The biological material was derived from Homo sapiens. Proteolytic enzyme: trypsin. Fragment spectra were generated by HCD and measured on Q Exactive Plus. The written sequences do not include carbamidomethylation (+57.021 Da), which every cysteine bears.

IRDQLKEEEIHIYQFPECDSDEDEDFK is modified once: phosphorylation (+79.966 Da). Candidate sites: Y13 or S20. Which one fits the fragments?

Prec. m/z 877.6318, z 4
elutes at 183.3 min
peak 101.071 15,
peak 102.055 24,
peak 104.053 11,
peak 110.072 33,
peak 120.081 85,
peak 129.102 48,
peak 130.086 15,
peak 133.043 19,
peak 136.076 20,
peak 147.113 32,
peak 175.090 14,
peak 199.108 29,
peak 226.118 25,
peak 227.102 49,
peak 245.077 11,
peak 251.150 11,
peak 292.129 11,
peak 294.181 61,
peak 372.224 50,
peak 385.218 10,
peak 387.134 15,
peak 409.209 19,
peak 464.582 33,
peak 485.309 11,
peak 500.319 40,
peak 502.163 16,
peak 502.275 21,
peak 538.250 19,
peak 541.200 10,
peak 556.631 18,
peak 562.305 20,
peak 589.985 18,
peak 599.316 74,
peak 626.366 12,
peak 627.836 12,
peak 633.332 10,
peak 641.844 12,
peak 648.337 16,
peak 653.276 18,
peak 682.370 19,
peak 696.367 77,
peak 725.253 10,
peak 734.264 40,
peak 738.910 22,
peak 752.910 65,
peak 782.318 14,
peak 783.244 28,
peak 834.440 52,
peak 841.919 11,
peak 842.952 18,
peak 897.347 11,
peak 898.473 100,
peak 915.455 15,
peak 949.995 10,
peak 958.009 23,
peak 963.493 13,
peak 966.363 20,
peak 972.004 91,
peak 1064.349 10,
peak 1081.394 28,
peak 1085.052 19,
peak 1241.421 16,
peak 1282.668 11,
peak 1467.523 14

Placement on S20 fits b14+++ at 599.316, b14++ at 898.473 and b15++ at 972.004; placement on Y13 does not. The modification is on S20: IRDQLKEEEIHIYQFPECDS[Phospho]DEDEDFK.

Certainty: confident
Ions assigned:
ion	m/z
y1	147.113
y2	294.181
y3	409.209
y4	538.250
y5	653.276
y6	782.318
y7	897.347
y8	1064.349
b3	385.218
b5	626.366
b10++	627.836
b11++	696.367
b11+++	464.582
b12++	752.910
b12+++	502.275
b13++	834.440
b13+++	556.631
b14++	898.473
b14+++	599.316
b15++	972.004
b15+++	648.337
b17++	1085.052
y1-H2O	129.102
y1-NH3	130.086
y8-H3PO4	966.363
y9-H3PO4	1081.394
y9-H3PO4++	541.200
y10-H3PO4	1241.421
y12-H3PO4	1467.523
y12-H3PO4++	734.264
b15-NH3++	963.493
internal PE-CO	199.108
internal PE	227.102
internal DE	245.077
internal IH	251.150
internal YQ	292.129
internal PEC	387.134
internal PECD	502.163
imm. Q	101.071
imm. E	102.055
imm. H	110.072
imm. F	120.081
imm. C(cam)	133.043
imm. Y	136.076